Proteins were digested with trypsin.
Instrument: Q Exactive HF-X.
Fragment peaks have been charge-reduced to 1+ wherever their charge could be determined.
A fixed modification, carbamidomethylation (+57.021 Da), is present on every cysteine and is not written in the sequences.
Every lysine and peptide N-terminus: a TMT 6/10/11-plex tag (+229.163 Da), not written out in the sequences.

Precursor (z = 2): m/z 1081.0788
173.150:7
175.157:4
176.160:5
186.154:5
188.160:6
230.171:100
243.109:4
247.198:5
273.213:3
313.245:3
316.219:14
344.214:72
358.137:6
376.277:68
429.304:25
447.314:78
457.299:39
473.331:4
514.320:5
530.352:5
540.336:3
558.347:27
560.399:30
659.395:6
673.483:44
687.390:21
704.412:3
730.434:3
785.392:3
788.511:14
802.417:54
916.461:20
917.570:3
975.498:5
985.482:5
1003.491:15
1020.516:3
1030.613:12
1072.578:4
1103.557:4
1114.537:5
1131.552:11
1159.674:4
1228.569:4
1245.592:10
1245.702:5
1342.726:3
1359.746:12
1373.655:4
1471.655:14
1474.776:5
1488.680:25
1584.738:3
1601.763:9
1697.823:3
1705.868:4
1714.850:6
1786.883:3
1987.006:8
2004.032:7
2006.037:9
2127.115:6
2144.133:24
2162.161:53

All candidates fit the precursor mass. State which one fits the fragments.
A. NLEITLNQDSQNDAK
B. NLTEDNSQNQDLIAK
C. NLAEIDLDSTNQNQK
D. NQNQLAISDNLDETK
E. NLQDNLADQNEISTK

Option B. Tally of matched b and y ions: 5 for A, 22 for B, 3 for C, 2 for D and 3 for E.

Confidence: 99%
Ion assignments:
230.171	whole tag
447.314	y2
344.214	b1
376.277	y1
802.417	b5
673.483	y4
457.299	b2
560.399	y3
558.347	b3
429.304	a2
1488.680	b11
687.390	b4
916.461	b6
1003.491	b7
788.511	y5
316.219	a1
1471.655	b11-NH3
1359.746	y10
1030.613	y7
1131.552	b8
1245.592	b9
1601.763	b12
358.137	int NQD
1714.850	b13
659.395	a4
1245.702	y9
1474.776	y11
985.482	b7-H2O
530.352	a3
975.498	a7
1228.569	b9-NH3
1072.578	prec-NH3²⁺
1103.557	a8
243.109	int QN
1373.655	b10
785.392	b5-NH3
540.336	b3-H2O
1584.738	b12-NH3
1697.823	b13-NH3
1342.726	y10-NH3